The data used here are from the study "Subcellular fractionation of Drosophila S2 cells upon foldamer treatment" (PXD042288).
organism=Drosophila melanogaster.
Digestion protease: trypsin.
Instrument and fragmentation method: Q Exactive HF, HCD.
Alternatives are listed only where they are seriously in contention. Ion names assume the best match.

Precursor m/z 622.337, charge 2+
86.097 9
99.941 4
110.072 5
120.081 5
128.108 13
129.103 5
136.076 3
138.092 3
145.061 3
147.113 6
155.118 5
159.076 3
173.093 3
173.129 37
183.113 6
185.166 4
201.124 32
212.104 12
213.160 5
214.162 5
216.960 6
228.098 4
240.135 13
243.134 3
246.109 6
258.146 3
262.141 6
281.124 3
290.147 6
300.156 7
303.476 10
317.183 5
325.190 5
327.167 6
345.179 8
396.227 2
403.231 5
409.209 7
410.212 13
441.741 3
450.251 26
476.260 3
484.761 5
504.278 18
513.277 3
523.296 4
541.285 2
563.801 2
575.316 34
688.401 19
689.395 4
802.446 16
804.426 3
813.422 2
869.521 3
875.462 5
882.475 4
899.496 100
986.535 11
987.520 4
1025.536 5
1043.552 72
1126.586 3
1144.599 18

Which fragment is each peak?
| m/z | ion |
|---|---|
| 290.15 | y2 |
| 403.23 | y3 |
| 504.28 | y4 |
| 575.32 | y5 |
| 688.40 | y6 |
| 802.45 | y7 |
| 899.50 | y8 |
| 450.25 | y8²⁺ |
| 986.54 | y9 |
| 1043.55 | y10 |
| 1144.60 | y11 |
| 201.12 | b2 |
| 258.15 | b3 |
| 345.18 | b4 |
| 882.48 | y8-NH3 |
| 441.74 | y8-NH3²⁺ |
| 484.76 | y9-H2O²⁺ |
| 1025.54 | y10-H2O |
| 513.28 | y10-H2O²⁺ |
| 1126.59 | y11-H2O |
| 563.80 | y11-H2O²⁺ |
| 183.11 | b2-H2O |
| 240.14 | b3-H2O |
| 327.17 | b4-H2O |
| 173.13 | a2 |
| 317.18 | a4 |
| 145.06 | GS internal |
| 159.08 | TG internal |
| 173.09 | AT internal |
| 212.10 | PN internal |
| 228.10 | TGS-H2O internal |
| 246.11 | TGS internal |
| 325.19 | PNL internal |
| 396.23 | PNLA internal |
| 86.10 | immonium L/I |

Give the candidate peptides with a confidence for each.
VTGSPNLATLRD (confident)